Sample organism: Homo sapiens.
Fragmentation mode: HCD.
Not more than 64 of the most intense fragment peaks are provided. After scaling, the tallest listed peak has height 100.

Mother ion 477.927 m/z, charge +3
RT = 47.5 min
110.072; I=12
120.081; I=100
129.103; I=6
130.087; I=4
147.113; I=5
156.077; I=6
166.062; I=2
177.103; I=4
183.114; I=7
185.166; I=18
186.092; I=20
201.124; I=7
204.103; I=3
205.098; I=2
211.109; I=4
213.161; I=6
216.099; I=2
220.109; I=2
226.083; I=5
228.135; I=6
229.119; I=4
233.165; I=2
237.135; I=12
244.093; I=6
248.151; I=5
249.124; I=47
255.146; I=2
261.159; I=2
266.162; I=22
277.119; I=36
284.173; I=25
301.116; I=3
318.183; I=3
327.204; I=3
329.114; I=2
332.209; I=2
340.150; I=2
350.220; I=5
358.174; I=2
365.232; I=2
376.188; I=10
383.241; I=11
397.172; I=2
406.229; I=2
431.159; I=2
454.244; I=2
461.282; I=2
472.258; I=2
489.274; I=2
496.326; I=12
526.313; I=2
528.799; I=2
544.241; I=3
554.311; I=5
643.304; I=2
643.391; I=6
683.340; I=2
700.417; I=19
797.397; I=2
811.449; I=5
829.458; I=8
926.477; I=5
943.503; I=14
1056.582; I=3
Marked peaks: 147.11: y1 +K | 284.17: y2 +H | 383.24: y3 +V | 496.33: y4 +L | 643.39: y5 +F | 700.42: y6 +G | 829.46: y7 +E | 943.50: y8 +N | 472.26: y8++ | 1056.58: y9 +L | 528.80: y9++ | 277.12: b2 +FE | 376.19: b3 +V | 489.27: b4 +L | 129.10: y1-H2O | 130.09: y1-NH3 | 266.16: y2-H2O | 365.23: y3-H2O | 811.45: y7-H2O | 406.23: y7-H2O++ | 926.48: y8-NH3 | 358.17: b3-H2O | 249.12: a2 | 177.10: internal GF-CO | 185.17: internal VL-CO | 201.12: internal EV-CO | 205.10: internal GF | 211.11: internal EV-H2O | 213.16: internal VL | 216.10: internal NE-CO | 226.08: internal NE-H2O | 228.14: internal LN | 229.12: internal EV | 233.17: internal FL-CO | 237.14: internal VH | 244.09: internal NE | 261.16: internal FL | 301.12: internal NEG | 318.18: internal GFL | 327.20: internal VLN | 350.22: internal LVH | 110.07: immonium H | 120.08: immonium F
Ranked matches:
  FEVLNEGFLVHK [0.99]
Organism: Homo sapiens
Residues whose order the peaks leave open: F1-E2